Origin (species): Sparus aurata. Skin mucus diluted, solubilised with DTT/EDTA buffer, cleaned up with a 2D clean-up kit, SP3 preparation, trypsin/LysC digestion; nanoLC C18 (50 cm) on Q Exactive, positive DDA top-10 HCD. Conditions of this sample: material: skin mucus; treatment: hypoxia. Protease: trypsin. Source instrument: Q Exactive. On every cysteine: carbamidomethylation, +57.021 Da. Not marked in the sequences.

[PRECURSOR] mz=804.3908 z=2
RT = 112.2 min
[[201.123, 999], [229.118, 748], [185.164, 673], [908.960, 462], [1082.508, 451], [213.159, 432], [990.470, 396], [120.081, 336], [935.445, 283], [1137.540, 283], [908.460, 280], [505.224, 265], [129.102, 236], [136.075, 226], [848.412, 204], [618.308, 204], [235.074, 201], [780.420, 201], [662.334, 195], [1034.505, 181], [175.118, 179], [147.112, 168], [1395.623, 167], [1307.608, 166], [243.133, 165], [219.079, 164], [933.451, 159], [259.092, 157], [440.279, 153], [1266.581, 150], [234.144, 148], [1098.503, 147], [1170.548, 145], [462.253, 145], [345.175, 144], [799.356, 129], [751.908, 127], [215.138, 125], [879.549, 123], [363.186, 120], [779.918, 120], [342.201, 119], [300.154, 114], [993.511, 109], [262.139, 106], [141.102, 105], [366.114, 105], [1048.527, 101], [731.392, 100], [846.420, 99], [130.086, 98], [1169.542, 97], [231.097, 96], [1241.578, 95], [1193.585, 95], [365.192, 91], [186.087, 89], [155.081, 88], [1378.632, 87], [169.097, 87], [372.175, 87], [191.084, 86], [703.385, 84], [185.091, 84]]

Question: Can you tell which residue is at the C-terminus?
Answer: Lysine (K).

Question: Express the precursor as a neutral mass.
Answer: It comes to 1606.767 Da, via (m/z − 1.00728) × 2.

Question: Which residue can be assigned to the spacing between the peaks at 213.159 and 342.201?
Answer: Gap 129.042: glutamate (E), residue mass 129.043.

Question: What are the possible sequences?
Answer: VLEEFGSDLLNEDK
Confidence: 99%

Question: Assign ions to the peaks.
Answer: 120.081 is imm F, 129.102 is y1-H2O, 130.086 is y1-NH3, 147.112 is y1, 185.164 is a2, 213.159 is b2, 262.139 is y2, 342.201 is b3, 372.175 is internal LEE, 505.224 is y4, 618.308 is b5, 731.392 is y6, 846.420 is y7, 933.451 is y8, 990.470 is b9, 1137.540 is y10, 1266.581 is y11, 1395.623 is y12
Apparently also in the isolation window: M(ox)SMASPSVGSMFMAR (2+, m/z 803.35): 175.118 is y1, 235.074 is b2, 366.114 is b3, 799.356 is y7, 1082.508 is y10, 1169.542 is y11